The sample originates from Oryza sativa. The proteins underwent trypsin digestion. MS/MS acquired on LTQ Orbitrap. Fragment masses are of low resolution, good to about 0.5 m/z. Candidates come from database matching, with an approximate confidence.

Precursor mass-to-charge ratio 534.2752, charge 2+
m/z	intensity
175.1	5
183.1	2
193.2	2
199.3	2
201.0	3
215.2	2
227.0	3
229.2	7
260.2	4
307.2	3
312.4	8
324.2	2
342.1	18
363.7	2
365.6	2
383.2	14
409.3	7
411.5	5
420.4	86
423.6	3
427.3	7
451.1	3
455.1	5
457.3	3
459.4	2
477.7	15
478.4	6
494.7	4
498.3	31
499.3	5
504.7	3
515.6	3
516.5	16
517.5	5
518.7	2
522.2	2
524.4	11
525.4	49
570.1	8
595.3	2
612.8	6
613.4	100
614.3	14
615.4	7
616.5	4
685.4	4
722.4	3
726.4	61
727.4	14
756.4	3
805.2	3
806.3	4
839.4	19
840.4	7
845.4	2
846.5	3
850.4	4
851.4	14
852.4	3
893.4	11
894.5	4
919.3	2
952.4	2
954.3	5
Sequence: LDLLDDAHR
ID confidence: confident
Mods: none | Molecular formula: C45H74N14O16 | From protein: Abscisic acid receptor PYL10 (PYL10, Q7XBY6) | Residues: 114-122 | Observed mass: 1066.536 Da
Labelled peaks:
m/z 175.1: y1+
m/z 201.0: a2+
m/z 229.2: b2+
m/z 312.4: y2+
m/z 324.2: b3-H2O+
m/z 342.1: b3+
m/z 383.2: y3+
m/z 420.4: y7++
m/z 477.7: y8++
m/z 498.3: y4+
m/z 499.3: y4+ isotope
m/z 525.4: p-H2O++
m/z 595.3: y5-H2O+
m/z 613.4: y5+
m/z 614.3: y5+ isotope
m/z 685.4: b6+
m/z 726.4: y6+
m/z 727.4: y6+ isotope
m/z 756.4: b7+
m/z 839.4: y7+
m/z 840.4: y7+ isotope
m/z 893.4: b8+
m/z 894.5: b8+ isotope